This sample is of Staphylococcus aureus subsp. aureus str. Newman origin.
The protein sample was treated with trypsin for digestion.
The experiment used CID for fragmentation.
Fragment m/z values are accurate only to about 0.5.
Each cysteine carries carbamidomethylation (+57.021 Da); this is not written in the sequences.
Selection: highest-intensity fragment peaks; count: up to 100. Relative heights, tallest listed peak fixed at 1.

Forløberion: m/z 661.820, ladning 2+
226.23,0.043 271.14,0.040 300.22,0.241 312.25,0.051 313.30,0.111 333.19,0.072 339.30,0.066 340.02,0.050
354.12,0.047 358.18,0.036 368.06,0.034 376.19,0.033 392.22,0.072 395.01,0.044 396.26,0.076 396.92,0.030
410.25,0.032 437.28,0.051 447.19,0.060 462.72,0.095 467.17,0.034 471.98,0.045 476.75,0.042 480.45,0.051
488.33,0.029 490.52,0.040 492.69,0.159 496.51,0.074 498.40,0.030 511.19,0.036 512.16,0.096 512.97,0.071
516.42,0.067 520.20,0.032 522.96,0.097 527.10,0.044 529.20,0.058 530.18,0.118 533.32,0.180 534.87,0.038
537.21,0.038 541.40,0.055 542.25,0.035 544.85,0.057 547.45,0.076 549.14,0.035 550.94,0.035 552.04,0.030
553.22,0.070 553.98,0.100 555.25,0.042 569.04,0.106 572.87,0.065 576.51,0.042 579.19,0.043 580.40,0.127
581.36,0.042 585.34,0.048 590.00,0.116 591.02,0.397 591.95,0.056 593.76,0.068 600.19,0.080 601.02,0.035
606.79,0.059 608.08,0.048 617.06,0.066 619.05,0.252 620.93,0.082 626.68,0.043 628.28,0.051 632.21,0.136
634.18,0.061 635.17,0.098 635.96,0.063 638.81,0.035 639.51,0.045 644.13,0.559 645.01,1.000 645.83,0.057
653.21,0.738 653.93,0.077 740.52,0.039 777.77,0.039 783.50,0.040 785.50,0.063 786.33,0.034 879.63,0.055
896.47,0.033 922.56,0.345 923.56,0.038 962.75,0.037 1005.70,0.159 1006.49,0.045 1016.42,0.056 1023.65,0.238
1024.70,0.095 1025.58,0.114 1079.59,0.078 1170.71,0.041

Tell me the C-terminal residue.
The residue is lysine (K).

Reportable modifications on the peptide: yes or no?
Modified: yes (a heavy SILAC label on K2 and a heavy SILAC label on K11).

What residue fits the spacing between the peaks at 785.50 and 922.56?
Here the gap is 137.06, a match for histidine (H) with its residue mass of 137.06.

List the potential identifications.
YK(+8.01)THDENNSAK(+8.01) (0.99)

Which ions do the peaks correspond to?
226.23 → y2
300.22 → b2
313.30 → y3
410.25 → y4-NH3
541.40 → y5
580.40 → y10++
653.21 → parent-H2O++
785.50 → y7
786.33 → y7 isotope
896.47 → b7
922.56 → y8
923.56 → y8 isotope
1023.65 → y9
1024.70 → y9 isotope
1079.59 → b9-H2O

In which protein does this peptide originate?
Small ribosomal subunit protein uS17 (rpsQ, A6QJ83), residues 46 to 56.

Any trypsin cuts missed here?
It has none.